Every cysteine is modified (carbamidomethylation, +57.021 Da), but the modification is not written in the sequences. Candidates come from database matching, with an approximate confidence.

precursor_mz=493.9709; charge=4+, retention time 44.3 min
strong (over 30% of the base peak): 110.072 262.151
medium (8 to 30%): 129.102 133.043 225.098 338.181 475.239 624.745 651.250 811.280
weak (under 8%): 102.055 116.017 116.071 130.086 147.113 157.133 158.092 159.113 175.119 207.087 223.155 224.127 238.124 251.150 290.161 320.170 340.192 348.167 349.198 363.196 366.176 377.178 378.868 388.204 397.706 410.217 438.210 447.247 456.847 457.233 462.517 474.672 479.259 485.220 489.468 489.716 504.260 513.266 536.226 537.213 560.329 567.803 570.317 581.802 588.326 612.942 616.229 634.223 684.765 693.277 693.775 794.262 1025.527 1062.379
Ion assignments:
Imm-H: 110.072
Imm-C(cam): 133.043
y1-NH3: 158.092
y1: 175.119
b2-H2O: 207.087
int(LH-CO): 223.155
b2: 225.098
b4^2: 238.124
int(LH): 251.150
y2: 262.151
b3-H2O: 320.170
b3: 338.181
b6^2: 363.196
y3: 377.178
b10^3: 388.204
b7-H2O^2: 397.706
int(HSVN): 438.210
b8-H2O^2: 447.247
b4-H2O: 457.233
y11^3: 462.517
y7^2: 474.672
b4: 475.239
precursor-H2O^4: 489.468
precursor-NH3^4: 489.716
b9-H2O^2: 504.260
b9^2: 513.266
y4: 537.213
a5: 560.329
b5-H2O: 570.317
b10^2: 581.802
b5: 588.326
y10-NH3^2: 616.229
y10^2: 624.745
y5-NH3: 634.223
y5: 651.250
y11-NH3^2: 684.765
y11^2: 693.277
y11^2 iso1: 693.775
y6-NH3: 794.262
y6: 811.280
b9: 1025.527
y8: 1062.379
Suggested sequence: HSLHLHSVNHCNCN(deam)SR, 99%
Modifications: deamidation on N14
Formula: C78H121N31O26S2
Monoisotopic mass: 1971.8540 Da
Mass error: +0.2 ppm
Explained intensity: 82%
Protein match: Protein PROCA1 (PROCA1, Q8NCQ7)
Taxon: Homo sapiens
Residues whose order the peaks leave open: H1-S2, S7-V8

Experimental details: Taxon: Homo sapiens. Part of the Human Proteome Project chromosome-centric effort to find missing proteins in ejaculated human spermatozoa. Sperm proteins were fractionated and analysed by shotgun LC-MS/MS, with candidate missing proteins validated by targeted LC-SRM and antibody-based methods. Recorded for this sample: material: ejaculated spermatozoa. The proteins underwent trypsin digestion. MS/MS fragmentation: HCD.